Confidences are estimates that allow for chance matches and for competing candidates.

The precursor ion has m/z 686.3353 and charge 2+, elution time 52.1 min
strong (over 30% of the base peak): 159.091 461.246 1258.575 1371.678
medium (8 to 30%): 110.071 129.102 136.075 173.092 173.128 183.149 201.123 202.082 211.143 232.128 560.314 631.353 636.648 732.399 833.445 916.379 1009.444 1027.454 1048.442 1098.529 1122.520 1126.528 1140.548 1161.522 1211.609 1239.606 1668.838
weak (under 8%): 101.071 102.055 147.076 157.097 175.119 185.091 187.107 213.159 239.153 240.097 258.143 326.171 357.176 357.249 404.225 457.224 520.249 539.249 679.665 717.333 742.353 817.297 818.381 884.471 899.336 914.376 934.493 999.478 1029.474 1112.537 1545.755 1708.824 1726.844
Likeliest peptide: LPLDDDDDKIVGG [0.98]
Mods: none
Error: -0.4 ppm
Intensity explained: 28%
Ions assigned:
ion	m/z
y3	232.128
y8	818.381
y10	1048.442
y11	1161.522
y12	1258.575
b2	211.143
b9	1027.454
b11	1239.606
y9-NH3	916.379
b9-H2O	1009.444
b10-H2O	1122.520
a2	183.149
a11	1211.609
int. PLD	326.171

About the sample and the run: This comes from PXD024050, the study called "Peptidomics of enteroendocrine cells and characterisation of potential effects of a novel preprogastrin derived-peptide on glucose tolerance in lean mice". The sample is from Mus musculus. Digestion: none; peptides measured without protease treatment. MS instrument: Q Exactive.